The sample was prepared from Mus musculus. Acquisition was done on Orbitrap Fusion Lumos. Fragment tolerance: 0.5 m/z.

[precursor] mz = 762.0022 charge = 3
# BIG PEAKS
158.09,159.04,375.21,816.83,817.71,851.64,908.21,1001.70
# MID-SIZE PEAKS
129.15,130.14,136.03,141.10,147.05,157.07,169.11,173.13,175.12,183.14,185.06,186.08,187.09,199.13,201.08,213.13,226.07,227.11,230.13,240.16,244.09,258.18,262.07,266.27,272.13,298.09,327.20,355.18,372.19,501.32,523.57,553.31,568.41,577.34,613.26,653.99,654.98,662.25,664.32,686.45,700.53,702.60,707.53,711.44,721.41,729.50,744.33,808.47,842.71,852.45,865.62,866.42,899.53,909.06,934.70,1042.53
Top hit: NAWLS[Phospho]PNDSDRELESDLSR
Est. probability: 0.99
Formula: C91H143N28O39P | Calculated mass: 2282.9805 Da | Bond coverage: 9 of 18 | Protein: Protein unc-13 homolog C (Unc13c, Q8K0T7) | Protein's organism: Mus musculus | Neutral mass: 2282.985 Da | Order taken from the database: N1-A2, L4-S5, P6-N7, S9-E14, S15-D16
Marked peaks:
| m/z | ion |
|---|---|
| 908.21 | y16-H3PO4++ |
| 159.04 | immonium W |
| 851.64 | y15-H3PO4++ |
| 816.83 | y14++ |
| 375.21 | y3 |
| 158.09 | a2 |
| 175.12 | y1 |
| 372.19 | b3 |
| 186.08 | b2 |
| 653.99 | y11++ |
| 577.34 | y5 |
| 355.18 | b3-NH3 |
| 157.07 | y1-H2O |
| 244.09 | y2-H2O |
| 729.50 | parent-H3PO4+++ |
| 262.07 | y2 |
| 711.44 | y12++ |